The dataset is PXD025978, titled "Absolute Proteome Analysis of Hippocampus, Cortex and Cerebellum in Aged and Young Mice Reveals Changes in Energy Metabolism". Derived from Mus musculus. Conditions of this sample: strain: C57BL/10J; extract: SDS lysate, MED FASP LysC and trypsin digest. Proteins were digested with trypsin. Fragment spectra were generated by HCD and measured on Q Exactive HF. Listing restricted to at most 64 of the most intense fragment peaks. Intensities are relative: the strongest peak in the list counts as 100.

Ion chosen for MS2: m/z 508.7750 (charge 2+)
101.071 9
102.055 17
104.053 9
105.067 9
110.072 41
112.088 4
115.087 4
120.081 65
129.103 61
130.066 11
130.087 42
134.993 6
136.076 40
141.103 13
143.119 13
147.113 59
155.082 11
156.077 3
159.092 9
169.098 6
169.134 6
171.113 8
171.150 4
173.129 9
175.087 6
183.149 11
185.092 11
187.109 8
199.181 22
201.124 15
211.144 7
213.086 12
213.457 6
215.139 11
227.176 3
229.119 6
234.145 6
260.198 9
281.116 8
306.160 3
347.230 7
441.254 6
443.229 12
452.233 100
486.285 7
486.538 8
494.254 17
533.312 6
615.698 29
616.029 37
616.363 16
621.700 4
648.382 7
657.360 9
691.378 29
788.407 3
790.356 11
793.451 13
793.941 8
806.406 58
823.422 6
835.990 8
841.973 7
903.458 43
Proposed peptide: LPDGTWSLK
Assignment confidence: secure, 99%
Modifications: none
Calculated mass: 1015.5338 Da
Mass error: +1.6 ppm
Protein: Dual specificity tyrosine-phosphorylation-regulated kinase 1A (Dyrk1a, Q61214)
Position in protein: 398-406
Protein's organism: Mus musculus
Measured neutral mass: 1015.535 Da
Peaks accounted for: 129.103: y1-H2O | 130.087: y1-NH3 | 147.113: y1 | 159.092: immonium W | 183.149: a2 | 211.144: b2 | 260.198: y2 | 347.230: y3 | 443.229: y8-H2O++ | 452.233: y8++ | 533.312: y4 | 691.378: y6 | 806.406: y7 | 903.458: y8